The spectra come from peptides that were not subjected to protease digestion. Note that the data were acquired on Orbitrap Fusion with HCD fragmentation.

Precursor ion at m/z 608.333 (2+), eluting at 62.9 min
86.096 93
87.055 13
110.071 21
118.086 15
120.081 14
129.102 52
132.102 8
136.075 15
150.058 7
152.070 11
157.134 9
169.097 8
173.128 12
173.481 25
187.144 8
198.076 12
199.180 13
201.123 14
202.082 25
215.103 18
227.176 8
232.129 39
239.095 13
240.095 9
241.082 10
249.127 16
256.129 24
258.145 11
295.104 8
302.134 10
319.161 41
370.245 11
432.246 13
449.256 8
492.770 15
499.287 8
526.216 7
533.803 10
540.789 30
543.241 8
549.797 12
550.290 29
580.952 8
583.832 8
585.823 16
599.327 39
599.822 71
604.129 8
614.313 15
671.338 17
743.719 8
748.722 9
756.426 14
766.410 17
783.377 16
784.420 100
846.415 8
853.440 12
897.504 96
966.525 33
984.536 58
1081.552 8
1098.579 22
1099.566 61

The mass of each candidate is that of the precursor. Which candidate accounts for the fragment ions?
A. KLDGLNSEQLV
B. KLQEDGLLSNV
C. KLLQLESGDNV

Pick B, KLQEDGLLSNV. Matched b and y ions by option: 3 for A, 16 for B and 6 for C.

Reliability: 99%
Ions assigned: {"86.096": "imm(L/I)", "87.055": "imm(N)", "118.086": "y1", "173.128": "internal LS-CO", "199.180": "internal LL-CO", "201.123": "internal LS", "202.082": "internal SN", "215.103": "y2-NH3", "227.176": "internal LL", "232.129": "y2", "302.134": "y3-NH3", "319.161": "y3", "370.245": "b3", "432.246": "y4", "449.256": "b8^2", "492.770": "b9^2", "499.287": "b4", "540.789": "b10-H2O^2", "549.797": "b10^2", "599.327": "precursor-H2O^2", "599.822": "precursor-NH3^2", "614.313": "b5", "671.338": "b6", "756.426": "a7", "766.410": "b7-H2O", "784.420": "b7", "846.415": "y8", "897.504": "b8", "966.525": "b9-H2O", "984.536": "b9", "1081.552": "b10-NH3", "1098.579": "b10"}